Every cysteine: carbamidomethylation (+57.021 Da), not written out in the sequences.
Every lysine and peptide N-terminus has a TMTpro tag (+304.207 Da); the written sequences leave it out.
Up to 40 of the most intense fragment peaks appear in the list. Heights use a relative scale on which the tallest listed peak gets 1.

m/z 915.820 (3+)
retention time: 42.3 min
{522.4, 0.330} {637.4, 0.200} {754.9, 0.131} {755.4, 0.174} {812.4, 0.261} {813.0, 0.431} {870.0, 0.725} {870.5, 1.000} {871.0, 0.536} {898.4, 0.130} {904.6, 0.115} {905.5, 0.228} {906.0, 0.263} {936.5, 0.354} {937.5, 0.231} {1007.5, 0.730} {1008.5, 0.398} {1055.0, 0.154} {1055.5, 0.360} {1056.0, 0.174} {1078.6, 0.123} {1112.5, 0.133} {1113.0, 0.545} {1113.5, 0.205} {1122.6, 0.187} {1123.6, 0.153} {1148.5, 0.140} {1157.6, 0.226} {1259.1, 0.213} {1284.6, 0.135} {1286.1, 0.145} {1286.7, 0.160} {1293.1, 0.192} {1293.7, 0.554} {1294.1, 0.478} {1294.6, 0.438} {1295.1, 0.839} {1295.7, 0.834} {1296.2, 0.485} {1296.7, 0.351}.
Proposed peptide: QSATGQGAAKDDAPSDDAK
Conf.: high
Modifications: only the fixed ones; Calculated mass: 2744.4399 Da; Matched intensity: 39%; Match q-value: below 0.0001; Protein's organism: Streptomyces formicae; Observed mass: 2744.438 Da; Residues the ladder does not order: A3-K10, P14-D16, A18-K19
Matched peaks:
{522.4, 0.330}(y2) {637.4, 0.200}(y3) {754.9, 0.131}(b10^2+) {755.4, 0.174}(?) {812.4, 0.261}(b11^2+) {813.0, 0.431}(?) {870.0, 0.725}(b12^2+) {870.5, 1.000}(?) {871.0, 0.536}(?) {898.4, 0.130}(?) {904.6, 0.115}(?) {905.5, 0.228}(b13^2+) {906.0, 0.263}(?) {936.5, 0.354}(y6) {937.5, 0.231}(y6 isotope) {1007.5, 0.730}(y7) {1008.5, 0.398}(y7 isotope) {1055.0, 0.154}(?) {1055.5, 0.360}(b16^2+) {1056.0, 0.174}(?) {1078.6, 0.123}(?) {1112.5, 0.133}(?) {1113.0, 0.545}(b17^2+) {1113.5, 0.205}(y17^2+) {1122.6, 0.187}(y8) {1123.6, 0.153}(y8 isotope) {1148.5, 0.140}(?) {1157.6, 0.226}(y18^2+) {1259.1, 0.213}(?) {1284.6, 0.135}(?) {1286.1, 0.145}(?) {1286.7, 0.160}(?) {1293.1, 0.192}(?) {1293.7, 0.554}(?) {1294.1, 0.478}(?) {1294.6, 0.438}(?) {1295.1, 0.839}(?) {1295.7, 0.834}(?) {1296.2, 0.485}(?) {1296.7, 0.351}(?).

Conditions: The sample was prepared from Streptomyces formicae. Proteolysis was carried out with trypsin. These are CID spectra acquired on Orbitrap Eclipse. Expect fragment mass errors of up to 0.5 m/z.